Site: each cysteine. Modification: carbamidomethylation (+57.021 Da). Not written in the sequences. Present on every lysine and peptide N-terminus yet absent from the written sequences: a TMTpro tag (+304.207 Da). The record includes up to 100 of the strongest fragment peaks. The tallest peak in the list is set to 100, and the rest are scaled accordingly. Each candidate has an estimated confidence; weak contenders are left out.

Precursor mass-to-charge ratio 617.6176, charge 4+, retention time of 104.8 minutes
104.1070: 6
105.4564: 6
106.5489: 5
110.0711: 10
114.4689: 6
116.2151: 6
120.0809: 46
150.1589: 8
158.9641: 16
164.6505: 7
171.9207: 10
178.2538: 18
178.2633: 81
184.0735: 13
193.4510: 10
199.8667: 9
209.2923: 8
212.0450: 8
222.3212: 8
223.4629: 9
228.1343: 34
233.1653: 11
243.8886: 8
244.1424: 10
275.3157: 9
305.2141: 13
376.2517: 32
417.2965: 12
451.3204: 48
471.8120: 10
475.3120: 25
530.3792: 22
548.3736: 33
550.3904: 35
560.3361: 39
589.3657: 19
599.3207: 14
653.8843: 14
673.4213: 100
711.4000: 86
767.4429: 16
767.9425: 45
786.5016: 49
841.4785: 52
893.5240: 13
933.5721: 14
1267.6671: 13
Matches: {"APSIIFIDELDAIGTKR": 0.99}
Modifications: only the fixed ones | Matched intensity: 50% | Protein: 26S proteasome regulatory subunit 6A (Psmc3, O88685) | Organism: Mus musculus
Interpreted peaks:
475.3120: y6++
589.3657: y8++ +LD
653.8843: y9++ +E
711.4000: y10++ +D
767.9425: y11++ +I
841.4785: y12++ +F
376.2517: b1 +A
560.3361: b3 +PS
673.4213: b4 +I
786.5016: b5 +I
933.5721: b6 +F
120.0809: immonium F
305.2141: tag ion

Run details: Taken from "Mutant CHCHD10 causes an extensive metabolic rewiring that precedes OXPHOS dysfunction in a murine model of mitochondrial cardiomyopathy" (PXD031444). Sample species: Mus musculus. Sample conditions: material: heart. Protein digestion was performed with trypsin. Instrument: Orbitrap Fusion Lumos (fragmentation by HCD).